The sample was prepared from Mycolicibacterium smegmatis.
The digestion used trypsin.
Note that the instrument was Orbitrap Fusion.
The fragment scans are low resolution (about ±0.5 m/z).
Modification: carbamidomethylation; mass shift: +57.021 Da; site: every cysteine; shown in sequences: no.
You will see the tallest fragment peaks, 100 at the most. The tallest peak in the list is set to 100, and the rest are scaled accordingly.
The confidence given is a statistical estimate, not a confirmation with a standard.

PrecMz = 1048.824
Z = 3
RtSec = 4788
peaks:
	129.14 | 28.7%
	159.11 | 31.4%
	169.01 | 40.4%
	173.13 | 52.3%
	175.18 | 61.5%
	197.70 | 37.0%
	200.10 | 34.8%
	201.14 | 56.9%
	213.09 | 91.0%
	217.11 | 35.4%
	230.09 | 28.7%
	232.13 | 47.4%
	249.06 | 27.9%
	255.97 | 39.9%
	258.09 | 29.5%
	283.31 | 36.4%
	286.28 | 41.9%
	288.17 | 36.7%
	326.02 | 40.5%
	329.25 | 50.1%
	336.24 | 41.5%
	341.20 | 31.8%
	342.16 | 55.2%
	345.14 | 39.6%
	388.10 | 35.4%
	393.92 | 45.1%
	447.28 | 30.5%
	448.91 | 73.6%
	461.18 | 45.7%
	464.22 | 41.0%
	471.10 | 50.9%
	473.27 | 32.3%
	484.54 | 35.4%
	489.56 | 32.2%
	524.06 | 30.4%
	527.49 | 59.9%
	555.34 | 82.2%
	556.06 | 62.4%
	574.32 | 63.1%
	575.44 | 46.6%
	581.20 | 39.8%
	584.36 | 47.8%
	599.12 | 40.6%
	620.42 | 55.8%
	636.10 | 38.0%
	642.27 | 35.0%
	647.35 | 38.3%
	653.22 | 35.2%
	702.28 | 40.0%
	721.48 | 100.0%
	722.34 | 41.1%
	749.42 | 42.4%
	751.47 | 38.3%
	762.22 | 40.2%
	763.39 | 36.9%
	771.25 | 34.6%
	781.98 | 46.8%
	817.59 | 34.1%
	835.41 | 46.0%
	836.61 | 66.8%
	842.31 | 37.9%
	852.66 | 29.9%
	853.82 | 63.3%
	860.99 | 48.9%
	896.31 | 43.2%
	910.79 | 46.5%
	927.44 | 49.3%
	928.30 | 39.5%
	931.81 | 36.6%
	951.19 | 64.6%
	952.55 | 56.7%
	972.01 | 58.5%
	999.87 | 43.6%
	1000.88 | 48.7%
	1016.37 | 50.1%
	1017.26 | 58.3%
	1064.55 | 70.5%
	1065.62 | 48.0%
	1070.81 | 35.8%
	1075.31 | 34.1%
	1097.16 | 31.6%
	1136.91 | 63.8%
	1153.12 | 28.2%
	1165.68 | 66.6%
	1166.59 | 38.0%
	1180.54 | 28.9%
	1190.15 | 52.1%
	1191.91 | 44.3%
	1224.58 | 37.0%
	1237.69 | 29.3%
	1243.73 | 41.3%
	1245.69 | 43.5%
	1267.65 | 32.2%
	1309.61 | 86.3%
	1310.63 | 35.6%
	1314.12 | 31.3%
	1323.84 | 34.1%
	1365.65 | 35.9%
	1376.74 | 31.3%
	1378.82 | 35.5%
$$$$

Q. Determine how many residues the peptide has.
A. Residue count: 28.

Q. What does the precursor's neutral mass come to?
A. Applying (m/z − 1.00728) × 3 yields 3143.450 Da.

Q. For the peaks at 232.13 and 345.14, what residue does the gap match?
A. Taking the difference yields 113.01, in agreement with leucine or isoleucine (L/I), residue mass 113.08.

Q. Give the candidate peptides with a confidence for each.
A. {"HVVHFEM[+15.9949]VGGAEPDEESLTLDDFQTLGR": 0.99}

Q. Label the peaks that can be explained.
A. 175.18 y1, 232.13 y2, 345.14 y3, 574.32 y5, 721.48 y6, 836.61 y7, 1064.55 y9, 1165.68 y10, 1365.65 y12, 336.24 b3, 473.27 b4, 620.42 b5, 749.42 b6, 448.91 b7(2+), 555.34 b10(2+), 1180.54 b11, 1309.61 b12, 722.34 y6 isotope, 1065.62 y9 isotope, 1166.59 y10 isotope, 1310.63 b12 isotope

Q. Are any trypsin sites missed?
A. No, none.